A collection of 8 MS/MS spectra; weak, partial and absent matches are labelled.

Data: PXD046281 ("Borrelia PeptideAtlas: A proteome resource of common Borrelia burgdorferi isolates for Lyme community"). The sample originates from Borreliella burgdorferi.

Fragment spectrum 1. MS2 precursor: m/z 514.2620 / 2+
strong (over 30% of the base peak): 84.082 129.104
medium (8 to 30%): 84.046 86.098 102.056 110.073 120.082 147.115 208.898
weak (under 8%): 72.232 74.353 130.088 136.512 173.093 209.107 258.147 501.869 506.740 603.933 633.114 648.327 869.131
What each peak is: no assignments
Candidate: no peptide assigned

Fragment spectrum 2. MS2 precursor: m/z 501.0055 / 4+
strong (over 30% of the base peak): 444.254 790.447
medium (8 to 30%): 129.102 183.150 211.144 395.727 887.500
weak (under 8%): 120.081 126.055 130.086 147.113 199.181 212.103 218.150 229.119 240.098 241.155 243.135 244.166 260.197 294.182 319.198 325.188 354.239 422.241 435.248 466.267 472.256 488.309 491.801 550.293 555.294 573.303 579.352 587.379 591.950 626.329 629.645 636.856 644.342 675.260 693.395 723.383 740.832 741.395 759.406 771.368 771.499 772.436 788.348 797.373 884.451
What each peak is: no assignments
Candidate: no reliable match

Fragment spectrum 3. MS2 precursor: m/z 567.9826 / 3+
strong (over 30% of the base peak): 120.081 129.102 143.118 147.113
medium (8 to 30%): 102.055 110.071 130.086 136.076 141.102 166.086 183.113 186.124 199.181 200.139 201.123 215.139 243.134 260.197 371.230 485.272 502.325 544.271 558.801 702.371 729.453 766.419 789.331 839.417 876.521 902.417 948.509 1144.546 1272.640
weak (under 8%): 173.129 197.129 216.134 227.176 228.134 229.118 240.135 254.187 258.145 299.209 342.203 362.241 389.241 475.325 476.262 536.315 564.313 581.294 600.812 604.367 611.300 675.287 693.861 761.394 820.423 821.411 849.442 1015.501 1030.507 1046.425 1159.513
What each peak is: no assignments
Candidate: unknown

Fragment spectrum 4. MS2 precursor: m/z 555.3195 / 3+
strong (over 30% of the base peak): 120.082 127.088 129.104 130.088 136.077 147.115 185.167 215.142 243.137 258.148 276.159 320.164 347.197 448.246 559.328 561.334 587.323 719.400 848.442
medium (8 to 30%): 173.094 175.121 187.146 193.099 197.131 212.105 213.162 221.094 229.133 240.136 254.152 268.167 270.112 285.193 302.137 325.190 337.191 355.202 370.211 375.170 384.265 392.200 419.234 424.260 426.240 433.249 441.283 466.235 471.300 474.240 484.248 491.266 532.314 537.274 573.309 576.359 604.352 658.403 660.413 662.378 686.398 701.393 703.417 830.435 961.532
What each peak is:
y4: 448.246
y1-H2O: 129.104
y7: 719.400
imm Y: 136.077
y3: 347.197
y1: 147.115
y8: 848.442
int. GYV: 320.164
y2-H2O: 258.148
y5: 561.334
y2: 276.159
y1-NH3: 130.088
y8-H2O: 830.435
int. GYVL: 433.249
y6: 662.378
y7-H2O: 701.393
int. TAE: 302.137
y9: 961.532
Candidate: [Acetyl]-VLKGYVLEGTLTAEK at M+1 (99%)
Modifications: acetylation on the N-terminus; Intensity explained: 45%

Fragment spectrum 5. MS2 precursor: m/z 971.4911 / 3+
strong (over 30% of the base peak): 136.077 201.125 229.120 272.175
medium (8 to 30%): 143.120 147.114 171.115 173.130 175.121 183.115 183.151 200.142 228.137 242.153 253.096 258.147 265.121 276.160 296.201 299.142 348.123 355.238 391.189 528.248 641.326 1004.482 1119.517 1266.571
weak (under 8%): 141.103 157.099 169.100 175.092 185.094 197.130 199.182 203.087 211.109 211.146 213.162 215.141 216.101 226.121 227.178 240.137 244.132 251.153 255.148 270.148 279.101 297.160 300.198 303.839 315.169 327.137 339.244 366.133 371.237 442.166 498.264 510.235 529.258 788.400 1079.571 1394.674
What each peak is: no assignments
Candidate: no reliable match

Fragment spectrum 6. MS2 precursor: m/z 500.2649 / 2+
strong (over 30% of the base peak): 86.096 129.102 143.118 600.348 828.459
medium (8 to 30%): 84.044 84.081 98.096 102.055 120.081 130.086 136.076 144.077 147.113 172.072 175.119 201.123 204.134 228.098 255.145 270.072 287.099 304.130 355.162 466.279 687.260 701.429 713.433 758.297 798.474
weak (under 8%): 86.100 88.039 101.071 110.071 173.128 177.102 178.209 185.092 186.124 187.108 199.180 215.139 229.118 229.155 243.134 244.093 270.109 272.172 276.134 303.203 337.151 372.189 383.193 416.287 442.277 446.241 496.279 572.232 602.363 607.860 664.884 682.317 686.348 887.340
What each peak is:
imm L/I: 86.096
y6: 600.348
y8: 828.459
imm Q-NH3: 84.044
y7: 713.433
y2-NH3: 255.145
y1: 175.119
y2: 272.172
imm Q: 101.071
imm D: 88.039
y4: 442.277
Candidate: [Acetyl]-QDITGGLPR at M+1 (65%) / [Acetyl]-Q[Deamidated]DITGGLPR (25%)
The 1 Da shift has two readings: isotope or deamidation.

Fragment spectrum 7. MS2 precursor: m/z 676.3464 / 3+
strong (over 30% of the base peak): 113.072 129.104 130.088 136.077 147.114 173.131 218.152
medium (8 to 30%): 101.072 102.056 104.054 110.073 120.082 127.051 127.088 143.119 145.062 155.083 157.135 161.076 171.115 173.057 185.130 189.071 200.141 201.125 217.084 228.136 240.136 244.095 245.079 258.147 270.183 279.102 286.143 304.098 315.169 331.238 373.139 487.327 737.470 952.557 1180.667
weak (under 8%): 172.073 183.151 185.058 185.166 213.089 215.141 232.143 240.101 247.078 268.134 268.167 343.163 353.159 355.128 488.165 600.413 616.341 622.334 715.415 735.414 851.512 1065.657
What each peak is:
y1-H2O: 129.104
y2: 218.152
y1: 147.114
y1-NH3: 130.088
int. GMD: 304.098
b2: 173.057
y5: 487.327
imm H: 110.073
a3: 258.147
y2-NH3: 201.125
y3: 331.238
imm Q: 101.072
a4: 315.169
y2-H2O: 200.141
a2: 145.062
y7: 737.470
y11: 1180.667
y9: 952.557
int. LGV: 270.183
imm E: 102.056
int. DEQ: 373.139
imm M: 104.054
int. GIG: 228.136
b3: 286.143
int. TNH: 353.159
int. DEQ-H2O: 355.128
y6: 600.413
y8: 851.512
y10: 1065.657
b3-H2O: 268.134
int. DEQD: 488.165
b4: 343.163
Candidate: N[Deamidated]GIGMDEQDLTNHLGVIAK at M+1 (95%)
Modifications: deamidation on N1; Intensity explained: 57%

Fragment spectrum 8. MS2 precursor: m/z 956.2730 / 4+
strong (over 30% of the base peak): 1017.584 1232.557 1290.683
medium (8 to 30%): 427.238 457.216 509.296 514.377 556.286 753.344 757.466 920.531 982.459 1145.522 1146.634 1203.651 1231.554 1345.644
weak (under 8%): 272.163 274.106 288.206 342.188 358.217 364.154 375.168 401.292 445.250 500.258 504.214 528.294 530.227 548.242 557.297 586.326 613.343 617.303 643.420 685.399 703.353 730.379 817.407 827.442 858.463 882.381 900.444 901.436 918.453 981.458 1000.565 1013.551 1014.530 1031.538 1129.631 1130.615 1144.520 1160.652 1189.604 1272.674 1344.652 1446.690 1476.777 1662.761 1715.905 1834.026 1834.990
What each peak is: no assignments
Candidate: no confident match